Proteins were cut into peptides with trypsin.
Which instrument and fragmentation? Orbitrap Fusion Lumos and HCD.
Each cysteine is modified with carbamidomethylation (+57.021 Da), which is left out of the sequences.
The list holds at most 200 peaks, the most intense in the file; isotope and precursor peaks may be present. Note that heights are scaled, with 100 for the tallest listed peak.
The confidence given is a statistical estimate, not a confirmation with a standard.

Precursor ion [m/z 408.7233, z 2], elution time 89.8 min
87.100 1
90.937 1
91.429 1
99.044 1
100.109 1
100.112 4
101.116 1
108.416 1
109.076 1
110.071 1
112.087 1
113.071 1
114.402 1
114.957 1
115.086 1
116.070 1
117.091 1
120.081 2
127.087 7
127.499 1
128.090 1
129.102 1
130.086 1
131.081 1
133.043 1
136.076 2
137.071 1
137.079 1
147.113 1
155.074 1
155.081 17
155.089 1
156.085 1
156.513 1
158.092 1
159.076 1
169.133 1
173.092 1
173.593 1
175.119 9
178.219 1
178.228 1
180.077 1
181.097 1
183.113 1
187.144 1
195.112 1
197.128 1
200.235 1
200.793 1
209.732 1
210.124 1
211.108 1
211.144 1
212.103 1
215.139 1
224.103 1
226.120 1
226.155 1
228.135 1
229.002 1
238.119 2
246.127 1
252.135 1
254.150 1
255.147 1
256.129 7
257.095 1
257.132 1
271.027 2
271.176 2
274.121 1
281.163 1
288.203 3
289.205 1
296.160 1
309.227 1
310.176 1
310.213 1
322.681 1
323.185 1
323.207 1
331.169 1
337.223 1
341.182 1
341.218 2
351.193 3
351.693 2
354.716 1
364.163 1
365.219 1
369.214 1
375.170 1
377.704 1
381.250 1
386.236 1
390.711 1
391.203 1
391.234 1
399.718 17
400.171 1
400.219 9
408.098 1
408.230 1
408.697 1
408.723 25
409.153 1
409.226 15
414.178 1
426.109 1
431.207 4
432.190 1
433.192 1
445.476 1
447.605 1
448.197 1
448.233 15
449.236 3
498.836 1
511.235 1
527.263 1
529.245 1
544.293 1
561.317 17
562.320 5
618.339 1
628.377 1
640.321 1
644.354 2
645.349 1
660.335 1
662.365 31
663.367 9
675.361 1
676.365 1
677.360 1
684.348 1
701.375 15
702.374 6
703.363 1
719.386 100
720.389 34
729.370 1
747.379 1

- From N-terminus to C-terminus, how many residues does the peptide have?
  7 residues.

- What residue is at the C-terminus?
  R = arginine.

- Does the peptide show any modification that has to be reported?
  None to report.

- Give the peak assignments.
  immonium R-NH3 112.09
a2 127.09
a2 isotope 128.09
GT-CO internal 131.08
immonium C(cam) 133.04
b2-H2O 137.07
b2 155.08
b2 isotope 156.09
y1-NH3 158.09
GT internal 159.08
y1 175.12
TL-CO internal 187.14
TL-H2O internal 197.13
TL internal 215.14
a3 228.14
b3-H2O 238.12
LC-CO internal 246.13
b3 256.13
b3 isotope 257.13
y2-NH3 271.18
LC internal 274.12
y4^2+ 281.16
y2 288.20
y2 isotope 289.21
y5-H2O^2+ 322.68
y5-H2O^2+ isotope 323.19
a4 341.22
y6-H2O^2+ 351.19
y6-H2O^2+ isotope 351.69
b4 369.21
TLC internal 375.17
p-H2O^2+ 399.72
p-H2O^2+ isotope 400.22
p^2+ 408.72
p^2+ isotope 409.23
y3-NH3 431.21
GTLC internal 432.19
GTLC internal isotope 433.19
y3 448.23
y3 isotope 449.24
b5-H2O 511.24
b5 529.25
y4-NH3 544.29
y4 561.32
y4 isotope 562.32
y5-H2O 644.35
y5 662.37
y5 isotope 663.37
y6-H2O 701.38
y6-H2O isotope 702.37
y6 719.39
y6 isotope 720.39

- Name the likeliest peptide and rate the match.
  #1 PGTLCLR (secure)

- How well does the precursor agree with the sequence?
  From the calculated m/z, 408.7235, an error of -0.4 ppm follows.

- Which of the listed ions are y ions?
  y1, y2, y3, y4, y5 and y6.